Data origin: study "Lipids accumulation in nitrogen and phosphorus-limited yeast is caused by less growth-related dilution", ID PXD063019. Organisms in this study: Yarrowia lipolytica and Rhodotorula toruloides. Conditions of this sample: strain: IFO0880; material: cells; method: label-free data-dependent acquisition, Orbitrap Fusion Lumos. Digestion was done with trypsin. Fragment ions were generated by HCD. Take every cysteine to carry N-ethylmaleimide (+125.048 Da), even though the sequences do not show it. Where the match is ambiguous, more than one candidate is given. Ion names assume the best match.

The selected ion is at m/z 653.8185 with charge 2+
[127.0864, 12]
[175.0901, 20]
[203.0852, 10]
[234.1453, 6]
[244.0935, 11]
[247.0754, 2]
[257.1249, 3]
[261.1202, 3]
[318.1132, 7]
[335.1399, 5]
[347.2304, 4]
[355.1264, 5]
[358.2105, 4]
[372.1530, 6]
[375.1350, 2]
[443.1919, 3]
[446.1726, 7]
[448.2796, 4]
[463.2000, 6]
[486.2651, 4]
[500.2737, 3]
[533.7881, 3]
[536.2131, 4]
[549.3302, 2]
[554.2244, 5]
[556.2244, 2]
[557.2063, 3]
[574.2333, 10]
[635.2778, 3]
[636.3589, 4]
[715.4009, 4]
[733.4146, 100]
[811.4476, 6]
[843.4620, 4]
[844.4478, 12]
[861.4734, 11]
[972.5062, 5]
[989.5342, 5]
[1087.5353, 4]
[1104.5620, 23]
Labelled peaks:
* 234.1453 = y2 +SK
* 347.2304 = y3 +L
* 448.2796 = y4 +T
* 549.3302 = y5 +T
* 636.3589 = y6 +S
* 733.4146 = y7 +P
* 861.4734 = y8 +Q
* 989.5342 = y9 +Q
* 1104.5620 = y10 +D
* 203.0852 = b2 +AM
* 318.1132 = b3 +D
* 446.1726 = b4 +Q
* 574.2333 = b5 +Q
* 715.4009 = y7-H2O
* 843.4620 = y8-H2O
* 844.4478 = y8-NH3
* 972.5062 = y9-NH3
* 486.2651 = y9-H2O++
* 1087.5353 = y10-NH3
* 556.2244 = b5-H2O
* 557.2063 = b5-NH3
* 175.0901 = a2
* 244.0935 = int(DQ)
* 247.0754 = int(MD)
* 257.1249 = int(QQ)
* 372.1530 = int(DQQ)
* 375.1350 = int(MDQ)
* 500.2737 = int(PSTTL)
Proposed peptide: AMDQQPSTTLSK (confidence 0.99)
Mods: none
Calculated mass: 1305.6235 Da
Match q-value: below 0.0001
Order not fixed by the main ion series: A1-M2, S11-K12